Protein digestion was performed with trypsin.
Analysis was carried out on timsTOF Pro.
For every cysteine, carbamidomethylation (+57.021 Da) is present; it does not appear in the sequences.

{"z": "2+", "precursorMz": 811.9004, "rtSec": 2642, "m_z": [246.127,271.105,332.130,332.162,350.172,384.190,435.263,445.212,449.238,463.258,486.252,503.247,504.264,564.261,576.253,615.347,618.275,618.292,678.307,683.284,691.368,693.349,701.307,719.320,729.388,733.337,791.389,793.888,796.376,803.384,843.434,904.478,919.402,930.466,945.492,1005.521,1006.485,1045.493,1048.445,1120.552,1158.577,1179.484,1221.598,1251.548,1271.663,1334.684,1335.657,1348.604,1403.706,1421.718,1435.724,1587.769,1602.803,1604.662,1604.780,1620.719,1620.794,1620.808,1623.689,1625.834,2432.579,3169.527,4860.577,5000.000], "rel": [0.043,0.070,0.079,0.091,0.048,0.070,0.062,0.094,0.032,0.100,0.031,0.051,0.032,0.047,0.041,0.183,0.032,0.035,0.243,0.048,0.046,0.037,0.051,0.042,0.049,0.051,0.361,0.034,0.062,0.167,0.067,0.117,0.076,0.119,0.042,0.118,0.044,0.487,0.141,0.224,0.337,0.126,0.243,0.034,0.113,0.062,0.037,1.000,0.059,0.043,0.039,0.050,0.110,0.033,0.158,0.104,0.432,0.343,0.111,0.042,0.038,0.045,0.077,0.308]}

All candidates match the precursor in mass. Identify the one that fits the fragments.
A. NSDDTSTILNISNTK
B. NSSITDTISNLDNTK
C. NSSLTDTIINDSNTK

The answer is NSSLTDTIINDSNTK, option C. Series b and y, matched ions: 2 for A, 10 for B and 14 for C.

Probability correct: 99%
Fragment annotation: 271.105 is b3-H2O | 384.190 is b4-H2O | 449.238 is y4 | 503.247 is b5 | 564.261 is y5 | 618.275 is b6 | 678.307 is y6 | 701.307 is b7-H2O | 719.320 is b7 | 791.389 is y7 | 803.384 is parent-NH3^2 | 904.478 is y8 | 945.492 is b9 | 1005.521 is y9 | 1120.552 is y10 | 1221.598 is y11 | 1334.684 is y12 | 1403.706 is y13-H2O | 1421.718 is y13